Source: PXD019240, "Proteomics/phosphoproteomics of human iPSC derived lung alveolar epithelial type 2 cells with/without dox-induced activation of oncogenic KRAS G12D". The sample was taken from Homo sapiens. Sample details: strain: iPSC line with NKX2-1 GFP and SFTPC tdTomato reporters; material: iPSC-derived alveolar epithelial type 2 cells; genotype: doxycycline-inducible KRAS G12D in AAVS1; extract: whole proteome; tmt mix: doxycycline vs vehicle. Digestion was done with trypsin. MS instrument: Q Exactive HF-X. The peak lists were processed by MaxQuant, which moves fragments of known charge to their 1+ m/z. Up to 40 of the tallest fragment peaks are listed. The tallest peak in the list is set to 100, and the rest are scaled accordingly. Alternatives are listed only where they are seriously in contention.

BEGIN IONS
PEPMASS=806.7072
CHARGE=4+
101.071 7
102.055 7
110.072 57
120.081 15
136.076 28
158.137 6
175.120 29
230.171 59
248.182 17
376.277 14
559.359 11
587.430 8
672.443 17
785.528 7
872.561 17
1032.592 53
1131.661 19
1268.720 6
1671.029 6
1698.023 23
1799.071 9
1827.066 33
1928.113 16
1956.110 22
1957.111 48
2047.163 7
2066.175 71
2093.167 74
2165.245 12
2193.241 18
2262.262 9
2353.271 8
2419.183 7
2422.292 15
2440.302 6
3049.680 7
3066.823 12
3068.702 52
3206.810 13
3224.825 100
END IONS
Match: [TMT6plex]-K[TMT6plex]VGTTEK[TMT6plex]EHEEHVC[Carbamidomethyl]SILASLLR (99%)
Error: -0.2 ppm | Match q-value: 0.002
Interpreted peaks:
| m/z | ion |
|---|---|
| 2093.167 | b12+ |
| 230.171 | whole tag |
| 110.072 | H immonium |
| 1032.592 | y9+ |
| 1957.111 | b11+ M+1 |
| 1827.066 | b10+ |
| 175.120 | y1+ |
| 1698.023 | b9+ |
| 1956.110 | b11+ |
| 1131.661 | y10+ |
| 872.561 | y8+ |
| 672.443 | y6+ |
| 1928.113 | a11+ |
| 2422.292 | b15-NH3+ |
| 559.359 | y5+ |
| 1799.071 | a10+ |
| 587.430 | b1+ |
| 785.528 | y7+ |
| 102.055 | E immonium |
| 1268.720 | y11+ |